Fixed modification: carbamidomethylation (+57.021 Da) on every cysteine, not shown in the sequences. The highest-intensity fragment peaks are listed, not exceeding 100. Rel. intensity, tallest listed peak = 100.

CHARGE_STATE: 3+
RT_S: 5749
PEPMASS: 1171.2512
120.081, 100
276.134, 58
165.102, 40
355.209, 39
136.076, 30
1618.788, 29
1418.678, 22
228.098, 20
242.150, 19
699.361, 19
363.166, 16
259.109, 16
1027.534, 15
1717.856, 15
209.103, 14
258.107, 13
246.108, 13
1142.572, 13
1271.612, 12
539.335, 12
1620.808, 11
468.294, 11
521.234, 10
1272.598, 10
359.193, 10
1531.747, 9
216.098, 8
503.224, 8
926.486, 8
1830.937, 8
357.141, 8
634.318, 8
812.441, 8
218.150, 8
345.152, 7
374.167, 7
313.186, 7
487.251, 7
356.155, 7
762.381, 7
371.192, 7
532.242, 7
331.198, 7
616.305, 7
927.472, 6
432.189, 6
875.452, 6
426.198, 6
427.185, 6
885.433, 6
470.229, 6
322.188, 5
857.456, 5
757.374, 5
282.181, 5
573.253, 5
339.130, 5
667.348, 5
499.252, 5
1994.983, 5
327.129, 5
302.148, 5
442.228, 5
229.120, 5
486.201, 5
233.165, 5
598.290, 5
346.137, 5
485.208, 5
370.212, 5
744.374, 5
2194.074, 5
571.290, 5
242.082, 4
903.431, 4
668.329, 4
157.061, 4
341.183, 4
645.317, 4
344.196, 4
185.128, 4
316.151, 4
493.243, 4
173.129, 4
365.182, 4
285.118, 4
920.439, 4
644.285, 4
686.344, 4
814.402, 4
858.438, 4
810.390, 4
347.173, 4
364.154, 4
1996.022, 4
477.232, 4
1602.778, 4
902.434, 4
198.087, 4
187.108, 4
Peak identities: 120.08: immonium F, 136.08: immonium Y, 185.13: int(AI), 187.11: int(SV), 198.09: int(QS-H2O), 209.10: int(HA), 216.10: int(QS), 218.15: y2, 228.10: int(SSA-H2O), 229.12: int(VE), 242.15: int(LQ), 246.11: int(SSA), 258.11: int(QE), 259.11: b2-NH3, 276.13: b2, 313.19: int(ALQ), 316.15: int(ESV), 322.19: int(AIH), 345.15: b3-H2O, 346.14: b3-NH3, 355.21: y3, 359.19: int(SSAI), 363.17: b3, 371.19: int(LQE), 374.17: int(QSSA), 432.19: b4-H2O, 442.23: int(ALQE), 468.29: y4, 477.23: int(EAYL), 493.24: a5, 503.22: b5-H2O, 521.23: b5, 539.34: y5, 616.31: b6-H2O, 634.32: b6, 699.36: y6, 744.37: b8-H2O, 757.37: y13-H2O++, 762.38: b8, 812.44: y7, 857.46: b9-H2O, 858.44: b9-NH3, 875.45: b9, 926.49: y8, 1027.53: y9, 1142.57: y10, 1271.61: y11, 1418.68: y12, 1531.75: y13, 1618.79: y14, 1717.86: y15, 1830.94: y16, 2194.07: y19
Hits: {"FQSSAIGALQESVEAYLVSLFEDTNLCAIHAK": 0.99}
Modified residues: only the fixed ones | Chemical formula: C156H243N39O51S | Error: -0.7 ppm | Explained intensity: 72% | Bonds covered: 22 of 31 | Observed mass: 3510.732 Da

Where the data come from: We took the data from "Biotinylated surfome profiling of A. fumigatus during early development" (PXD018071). The sample analysed here came from Aspergillus fumigatus CEA10. Protease for the digest: trypsin. Note that the instrument was Q Exactive HF.